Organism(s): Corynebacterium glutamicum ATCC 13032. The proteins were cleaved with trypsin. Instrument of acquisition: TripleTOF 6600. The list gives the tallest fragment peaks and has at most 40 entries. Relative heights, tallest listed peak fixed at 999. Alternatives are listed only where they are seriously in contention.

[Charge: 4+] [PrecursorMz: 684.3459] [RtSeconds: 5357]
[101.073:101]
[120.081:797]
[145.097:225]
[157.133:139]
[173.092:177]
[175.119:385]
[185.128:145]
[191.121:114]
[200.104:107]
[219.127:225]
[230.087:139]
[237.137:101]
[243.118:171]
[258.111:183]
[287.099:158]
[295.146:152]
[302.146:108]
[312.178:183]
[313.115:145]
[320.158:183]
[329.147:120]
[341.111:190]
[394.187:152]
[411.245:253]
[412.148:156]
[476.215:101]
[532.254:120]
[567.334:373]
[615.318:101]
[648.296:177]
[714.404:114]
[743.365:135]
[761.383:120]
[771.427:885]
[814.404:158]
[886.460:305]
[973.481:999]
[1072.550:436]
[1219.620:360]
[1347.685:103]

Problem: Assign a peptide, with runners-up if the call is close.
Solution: {"TAFAQELAALAADNGAFVSDGFGVVHR": 0.99}

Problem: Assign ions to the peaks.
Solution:
imm. F	120.081
a2	145.097
int. LA-28	157.133
b2	173.092
y1	175.119
int. LA	185.128
int. AQ	200.104
int. DNG	287.099
b3-18	302.146
y2	312.178
b3	320.158
int. AQE	329.147
y3	411.245
int. FAQE	476.215
y5	567.334
b6	648.296
y6	714.404
b7-18	743.365
b7	761.383
y7	771.427
b8-18	814.404
y8	886.460
y9	973.481
y10	1072.550
y11	1219.620
y13	1347.685

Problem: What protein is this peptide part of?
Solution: Phosphoglycerate kinase (pgk, Q01655), residues 136 to 162.

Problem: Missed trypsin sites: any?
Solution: Count: 0.

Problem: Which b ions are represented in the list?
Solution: b2, b3, b6 and b7.

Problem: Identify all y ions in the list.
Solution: y1, y2, y3, y5, y6, y7, y8, y9, y10, y11 and y13.